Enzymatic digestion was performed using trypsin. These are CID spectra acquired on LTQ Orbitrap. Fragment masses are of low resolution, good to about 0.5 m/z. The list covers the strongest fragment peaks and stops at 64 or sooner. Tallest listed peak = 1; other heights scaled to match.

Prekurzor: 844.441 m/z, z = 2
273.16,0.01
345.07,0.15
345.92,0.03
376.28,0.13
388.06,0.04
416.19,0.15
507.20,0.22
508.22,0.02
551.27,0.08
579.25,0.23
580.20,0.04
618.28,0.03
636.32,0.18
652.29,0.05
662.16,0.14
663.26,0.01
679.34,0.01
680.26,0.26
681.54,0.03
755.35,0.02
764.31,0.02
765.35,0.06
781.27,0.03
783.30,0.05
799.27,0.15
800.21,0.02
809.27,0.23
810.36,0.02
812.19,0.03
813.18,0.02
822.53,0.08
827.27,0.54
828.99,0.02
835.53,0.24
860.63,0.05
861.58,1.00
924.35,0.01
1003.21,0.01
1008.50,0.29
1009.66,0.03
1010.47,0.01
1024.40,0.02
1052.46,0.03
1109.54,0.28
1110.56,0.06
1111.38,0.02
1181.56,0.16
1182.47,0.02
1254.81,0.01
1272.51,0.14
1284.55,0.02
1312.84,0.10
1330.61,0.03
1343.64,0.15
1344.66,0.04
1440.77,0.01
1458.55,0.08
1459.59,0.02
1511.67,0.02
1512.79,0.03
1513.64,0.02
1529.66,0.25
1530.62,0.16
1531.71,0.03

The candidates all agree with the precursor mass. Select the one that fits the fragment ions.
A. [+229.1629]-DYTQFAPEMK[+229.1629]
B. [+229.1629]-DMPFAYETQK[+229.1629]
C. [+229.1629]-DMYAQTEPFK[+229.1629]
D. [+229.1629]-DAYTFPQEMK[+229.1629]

D, that is, [+229.1629]-DAYTFPQEMK[+229.1629]. b and y ions with a match: 9 for A, 4 for B, 4 for C and 18 for D.

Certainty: 99%
Fragment annotation: 376.28 = y1+ +K[+229.1629]; 507.20 = y2+ +M; 636.32 = y3+ +E; 764.31 = y4+ +Q; 861.58 = y5+ +P; 1008.50 = y6+ +F; 1109.54 = y7+ +T; 1272.51 = y8+ +Y; 1343.64 = y9+ +A; 345.07 = b1+ +[+229.1629]-D; 416.19 = b2+ +A; 579.25 = b3+ +Y; 680.26 = b4+ +T; 827.27 = b5+ +F; 1052.46 = b7+ +PQ; 1181.56 = b8+ +E; 618.28 = y3-H2O+; 662.16 = b4-H2O+; 809.27 = b5-H2O+; 388.06 = a2+; 551.27 = a3+; 652.29 = a4+; 835.53 = p-H2O++; 508.22 = y2+ M+1; 580.20 = b3+ M+1; 663.26 = b4-H2O+ M+1; 1009.66 = y6+ M+1; 1110.56 = y7+ M+1; 1182.47 = b8+ M+1; 1344.66 = y9+ M+1